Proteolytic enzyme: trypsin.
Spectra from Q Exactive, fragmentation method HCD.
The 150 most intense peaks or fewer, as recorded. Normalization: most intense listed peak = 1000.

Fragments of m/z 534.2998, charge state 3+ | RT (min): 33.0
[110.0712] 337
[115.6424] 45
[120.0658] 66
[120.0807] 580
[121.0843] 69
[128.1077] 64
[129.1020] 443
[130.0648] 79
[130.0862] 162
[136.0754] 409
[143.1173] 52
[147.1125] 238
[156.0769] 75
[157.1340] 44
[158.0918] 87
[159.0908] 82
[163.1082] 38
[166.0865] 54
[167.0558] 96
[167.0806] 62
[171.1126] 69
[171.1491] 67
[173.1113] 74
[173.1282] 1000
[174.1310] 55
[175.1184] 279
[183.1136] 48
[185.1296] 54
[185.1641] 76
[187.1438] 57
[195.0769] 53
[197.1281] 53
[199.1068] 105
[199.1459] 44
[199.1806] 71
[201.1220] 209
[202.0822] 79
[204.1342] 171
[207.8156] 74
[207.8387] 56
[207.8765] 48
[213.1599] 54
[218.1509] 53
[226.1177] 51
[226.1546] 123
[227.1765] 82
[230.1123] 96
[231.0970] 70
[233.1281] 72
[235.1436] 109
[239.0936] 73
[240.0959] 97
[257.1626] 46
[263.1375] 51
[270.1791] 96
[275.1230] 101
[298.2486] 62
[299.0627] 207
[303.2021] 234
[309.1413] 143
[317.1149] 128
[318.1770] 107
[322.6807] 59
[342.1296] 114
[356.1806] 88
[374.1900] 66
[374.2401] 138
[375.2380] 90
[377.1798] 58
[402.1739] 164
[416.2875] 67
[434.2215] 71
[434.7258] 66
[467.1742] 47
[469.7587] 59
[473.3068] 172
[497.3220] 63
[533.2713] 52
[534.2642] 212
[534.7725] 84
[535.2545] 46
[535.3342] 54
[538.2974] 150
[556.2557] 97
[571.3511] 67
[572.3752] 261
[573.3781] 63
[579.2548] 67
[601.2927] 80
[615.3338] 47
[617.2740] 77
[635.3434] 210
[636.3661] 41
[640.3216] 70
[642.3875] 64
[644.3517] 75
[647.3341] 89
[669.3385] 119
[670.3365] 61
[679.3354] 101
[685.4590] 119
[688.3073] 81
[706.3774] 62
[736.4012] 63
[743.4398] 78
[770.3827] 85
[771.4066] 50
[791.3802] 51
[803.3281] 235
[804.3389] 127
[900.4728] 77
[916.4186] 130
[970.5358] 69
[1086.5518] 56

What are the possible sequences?
HHVENADLLVVAVGK, probability 99%

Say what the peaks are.
147.1125 y1, 204.1342 y2, 303.2021 y3, 374.2401 y4, 473.3068 y5, 572.3752 y6, 685.4590 y7, 275.1230 b2, 374.1900 b3, 617.2740 b5, 309.1413 b5^2, 688.3073 b6, 803.3281 b7, 402.1739 b7^2, 916.4186 b8, 129.1020 y1-H2O, 130.0862 y1-NH3, 356.1806 b3-H2O, 270.1791 internal VVA, 110.0712 immonium H, 573.3781 y6 13C, 804.3389 b7 13C